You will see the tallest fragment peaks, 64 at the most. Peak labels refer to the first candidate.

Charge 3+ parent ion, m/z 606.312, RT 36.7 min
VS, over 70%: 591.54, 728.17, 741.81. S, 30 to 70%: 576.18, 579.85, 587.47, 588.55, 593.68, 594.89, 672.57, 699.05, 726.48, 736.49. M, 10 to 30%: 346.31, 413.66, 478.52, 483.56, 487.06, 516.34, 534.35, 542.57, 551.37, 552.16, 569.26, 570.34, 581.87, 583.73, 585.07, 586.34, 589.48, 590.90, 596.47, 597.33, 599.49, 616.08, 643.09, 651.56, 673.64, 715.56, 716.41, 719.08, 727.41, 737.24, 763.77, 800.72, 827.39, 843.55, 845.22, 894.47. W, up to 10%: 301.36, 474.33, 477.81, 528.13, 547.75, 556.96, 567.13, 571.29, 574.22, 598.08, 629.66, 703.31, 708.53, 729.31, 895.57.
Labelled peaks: 346.31 [b2+]; 474.33 [b3+]; 487.06 [y8++]; 516.34 [y4+]; 551.37 [y9++]; 569.26 [b4-H2O+ or y5-H2O+]; 570.34 [b4-NH3+ or y5-NH3+]; 587.47 [y5+]; 616.08 [y10++ or b9++]; 651.56 [b10++]; 672.57 [y11++]; 699.05 [b11-H2O++]; 715.56 [y6+]; 716.41 [b5+]; 736.49 [y12++]; 800.72 [y13++]; 843.55 [y7+]
Best candidate: [Carbamidomethyl]-C[Carbamidomethyl]KQLEEEQQALQKK
Match probability: 70%
Close rivals: C[Carbamidomethyl]K[Carbamidomethyl]QLEEEQQALQKK, probability 20%
Organism: Mus musculus

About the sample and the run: Sample from Mus musculus. Protein cleavage by trypsin. Acquisition details: instrument LTQ Orbitrap Elite, fragmentation CID. Expect fragment mass errors of up to 0.5 m/z.